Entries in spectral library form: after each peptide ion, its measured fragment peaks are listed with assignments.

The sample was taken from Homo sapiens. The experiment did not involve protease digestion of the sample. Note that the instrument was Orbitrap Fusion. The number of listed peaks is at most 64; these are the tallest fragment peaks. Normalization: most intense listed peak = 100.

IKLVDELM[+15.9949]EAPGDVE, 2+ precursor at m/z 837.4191
(111.485, 1.5%), (114.061, 1.5%), (119.253, 1.7%), (120.081, 1.5%)
(125.034, 1.4%), (129.102, 11.2%), (140.118, 2.2%), (140.544, 1.8%)
(148.060, 11.0%) <y1>, (152.644, 1.7%), (173.468, 8.8%), (173.478, 5.1%)
(211.155, 2.8%), (215.102, 3.0%) <internal VD>, (242.184, 2.2%) <b2>, (247.128, 7.4%) <y2>
(270.108, 62.2%) <internal PGD>, (335.119, 2.6%), (340.221, 2.9%), (341.146, 2.5%) <internal APGD>
(341.181, 34.5%), (348.122, 4.2%) <internal M[+15.9949]EA>, (369.176, 29.7%) <internal PGDV>, (369.248, 5.6%)
(398.204, 2.7%), (498.220, 6.2%) <y5-H2O>, (516.229, 100.0%) <y5>, (544.778, 2.9%)
(582.954, 4.9%), (587.266, 11.3%) <y6>, (698.411, 4.3%) <b6>, (705.275, 4.9%)
(760.105, 3.9%), (765.491, 4.5%), (796.509, 4.6%), (811.501, 4.9%) <b7>
(813.146, 3.4%), (874.961, 3.9%), (882.049, 3.7%), (883.642, 3.7%)
(894.524, 5.5%) <b8-CH4SO>, (956.411, 4.2%), (958.531, 3.6%) <b8>, (959.522, 4.4%)
(983.462, 3.8%), (983.780, 4.3%), (1023.590, 4.4%), (1026.227, 5.2%)
(1087.571, 16.2%) <b9>, (1089.549, 3.6%), (1094.609, 24.5%) <b10-CH4SO>, (1131.616, 4.9%)
(1158.609, 51.6%) <b10>, (1427.703, 11.0%) <b13>
Certainty: firm, 99%

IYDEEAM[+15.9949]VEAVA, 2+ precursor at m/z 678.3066
(102.053, 7.0%), (136.076, 5.5%) <imm. Y>, (143.118, 7.3%), (171.112, 5.7%) <y2-H2O>
(173.475, 8.9%), (189.123, 17.4%) <y2>, (201.087, 2.5%) <internal EA>, (213.123, 2.2%)
(219.079, 3.2%) <internal AM[+15.9949]>, (229.118, 7.7%) <internal VE>, (245.077, 1.6%) <internal DE>, (247.111, 1.8%) <internal M[+15.9949]V>
(249.160, 14.7%) <a2>, (277.155, 5.6%) <b2>, (282.144, 1.7%) <internal VEA-H2O>, (300.155, 9.2%) <internal VEA>
(318.147, 1.4%) <internal AM[+15.9949]V>, (330.112, 2.1%), (331.669, 1.4%), (374.119, 1.6%) <internal DEE>
(376.154, 6.3%) <internal M[+15.9949]VE>, (392.181, 1.4%) <b3>, (404.586, 1.5%), (419.194, 1.5%)
(429.180, 2.8%), (445.158, 2.4%) <internal DEEA>, (447.189, 9.1%) <internal EAM[+15.9949]V>, (459.155, 2.4%)
(470.206, 1.4%), (477.164, 1.4%) <internal EEAM[+15.9949]>, (518.226, 1.6%), (521.223, 2.4%) <b4>
(537.182, 3.1%) <internal YDEE>, (574.184, 2.6%), (576.237, 3.4%), (592.191, 7.7%)
(608.222, 7.9%), (650.266, 5.7%) <b5>, (673.252, 2.0%), (691.259, 6.3%)
(693.307, 1.7%) <a6>, (703.298, 2.2%) <b6-H2O>, (705.275, 3.0%), (721.302, 34.4%) <b6>
(737.244, 3.5%), (755.255, 12.2%), (804.339, 4.7%) <b7-CH4SO>, (820.300, 4.5%)
(827.341, 2.2%), (850.333, 7.2%) <b7-H2O>, (854.323, 6.6%), (868.338, 100.0%) <b7>
(891.339, 7.1%), (939.412, 5.5%) <a8>, (949.408, 3.9%), (967.408, 32.7%) <b8>
(983.363, 3.1%), (997.380, 2.8%), (1054.403, 6.3%), (1068.430, 2.5%)
(1096.448, 26.0%) <b9>, (1103.490, 6.7%) <b10-CH4SO>, (1167.486, 9.8%) <b10>, (1174.559, 2.4%)
Certainty: firm, 99%

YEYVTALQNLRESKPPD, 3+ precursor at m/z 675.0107
(102.055, 1.9%) <imm. E>, (129.102, 2.4%), (136.076, 43.7%) <imm. Y>, (173.471, 4.7%)
(202.086, 5.5%), (213.124, 5.9%), (219.113, 7.8%), (231.098, 16.6%) <y2>
(235.144, 9.6%), (247.107, 1.5%), (263.138, 4.9%) <y5-H2O^2>, (265.118, 42.1%) <a2>
(283.111, 22.7%), (293.113, 49.7%) <b2>, (328.150, 94.1%) <y3>, (364.185, 1.8%) <internal YVT>
(456.176, 15.6%) <b3>, (571.976, 3.4%), (610.840, 1.6%), (620.348, 1.1%)
(632.678, 3.7%), (654.344, 1.2%), (683.368, 1.3%), (735.393, 6.0%)
(751.412, 1.3%), (776.939, 6.4%), (785.894, 1.2%), (802.450, 3.6%)
(808.938, 4.3%), (816.953, 1.4%), (828.420, 1.9%) <y7>, (848.462, 3.4%)
(848.948, 1.4%), (856.461, 4.3%), (911.988, 4.6%), (930.981, 5.2%)
(941.505, 1.8%) <y8>, (943.986, 5.3%), (950.632, 3.2%), (969.549, 8.5%)
(1018.736, 1.4%), (1030.563, 1.9%), (1040.586, 12.6%), (1055.553, 6.7%) <y9>
(1115.964, 1.6%), (1141.634, 52.5%), (1166.578, 2.0%) <y10-NH3>, (1183.604, 7.7%) <y10>
(1238.685, 10.5%), (1240.697, 21.1%), (1292.695, 5.6%), (1296.689, 16.6%) <y11>
(1337.754, 7.9%), (1367.731, 19.7%) <y12>, (1403.765, 65.8%), (1468.779, 77.7%) <y13>
(1482.802, 3.2%), (1500.814, 10.4%), (1533.815, 4.5%), (1567.849, 26.7%) <y14>
(1649.922, 100.0%), (1713.919, 96.0%), (1730.906, 47.6%) <y15>, (1953.415, 2.3%)
Certainty: firm, 99%

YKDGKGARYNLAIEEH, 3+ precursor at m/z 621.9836
(110.071, 35.4%) <imm. H>, (129.102, 41.4%), (136.075, 11.0%) <imm. Y>, (156.077, 37.0%) <y1>
(171.113, 6.5%), (173.473, 23.5%), (249.098, 4.1%), (267.109, 4.3%) <y2-H2O>
(275.138, 3.1%) <b2-NH3>, (292.164, 2.8%) <b2>, (414.162, 4.1%) <y3>, (506.573, 3.7%)
(549.588, 4.9%), (567.962, 3.3%), (582.610, 4.2%), (586.377, 70.3%)
(587.936, 4.0%), (588.615, 4.1%), (596.333, 3.2%), (601.288, 3.4%)
(601.944, 3.3%), (607.289, 4.0%), (615.627, 4.0%), (669.851, 5.2%)
(691.843, 4.5%), (693.593, 3.0%), (703.821, 4.8%), (709.337, 3.5%)
(709.828, 8.6%), (711.371, 3.3%) <y6>, (715.317, 4.6%), (724.324, 3.0%)
(726.404, 3.9%), (729.880, 5.9%), (731.430, 3.4%), (732.329, 4.6%)
(758.357, 6.1%), (764.338, 3.1%), (772.353, 3.5%), (787.390, 6.6%)
(800.865, 10.8%), (809.379, 6.4%), (813.868, 14.5%), (823.879, 11.9%)
(851.437, 5.3%), (855.430, 3.4%), (1117.559, 4.2%), (1159.618, 6.0%)
(1272.633, 10.8%) <y11>, (1288.671, 9.2%), (1417.707, 4.7%), (1418.690, 9.5%)
(1446.637, 7.1%), (1457.749, 24.2%) <y13>, (1489.675, 11.2%), (1507.684, 87.5%)
(1545.704, 13.2%), (1572.768, 79.7%) <y14>, (1579.837, 7.7%) <b14>, (1616.747, 41.4%)
(1627.730, 21.2%), (1644.739, 100.0%), (1700.866, 16.3%) <y15>, (1863.926, 99.7%) <p>
Certainty: firm, 99%